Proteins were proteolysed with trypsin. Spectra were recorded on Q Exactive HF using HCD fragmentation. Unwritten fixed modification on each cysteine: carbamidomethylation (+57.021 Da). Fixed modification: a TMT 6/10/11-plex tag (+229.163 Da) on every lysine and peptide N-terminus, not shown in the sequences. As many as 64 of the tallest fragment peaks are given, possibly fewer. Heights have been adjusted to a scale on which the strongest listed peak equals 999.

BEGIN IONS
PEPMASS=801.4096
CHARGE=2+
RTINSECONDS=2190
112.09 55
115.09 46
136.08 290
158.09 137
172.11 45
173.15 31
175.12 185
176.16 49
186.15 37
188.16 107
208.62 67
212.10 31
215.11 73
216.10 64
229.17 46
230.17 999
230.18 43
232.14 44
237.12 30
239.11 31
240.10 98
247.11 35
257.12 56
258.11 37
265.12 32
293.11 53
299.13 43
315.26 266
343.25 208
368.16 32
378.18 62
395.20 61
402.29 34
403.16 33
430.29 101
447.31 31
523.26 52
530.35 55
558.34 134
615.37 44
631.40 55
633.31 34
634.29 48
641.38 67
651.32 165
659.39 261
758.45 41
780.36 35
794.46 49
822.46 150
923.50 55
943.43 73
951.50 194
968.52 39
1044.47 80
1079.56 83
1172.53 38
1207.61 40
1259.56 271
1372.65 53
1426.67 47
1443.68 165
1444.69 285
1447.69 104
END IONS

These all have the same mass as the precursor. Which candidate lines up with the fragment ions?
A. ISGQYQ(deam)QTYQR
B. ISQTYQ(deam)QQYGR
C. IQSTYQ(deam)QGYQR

Best fit: B
Matched b and y ions per candidate: 6 for A, 18 for B and 13 for C.

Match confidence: confident
What each peak is: 175.12: y1, 232.14: y2, 395.20: y3, 523.26: y4, 651.32: y5, 780.36: y6, 943.43: y7, 1044.47: y8, 1172.53: y9, 1259.56: y10, 343.25: b1, 430.29: b2, 558.34: b3, 659.39: b4, 822.46: b5, 951.50: b6, 1079.56: b7, 1207.61: b8, 158.09: y1-NH3, 215.11: y2-NH3, 378.18: y3-NH3, 634.29: y5-NH3, 641.38: b4-H2O, 315.26: a1, 402.29: a2, 530.35: a3, 631.40: a4, 794.46: a5, 923.50: a6, 216.10: internal SQ, 237.12: internal TY-CO, 247.11: internal TY-H2O, 257.12: internal QQ, 258.11: internal Q(deam)Q, 265.12: internal TY, 293.11: internal YQ(deam), 112.09: R-NH3 immonium, 136.08: Y immonium, 230.17: whole tag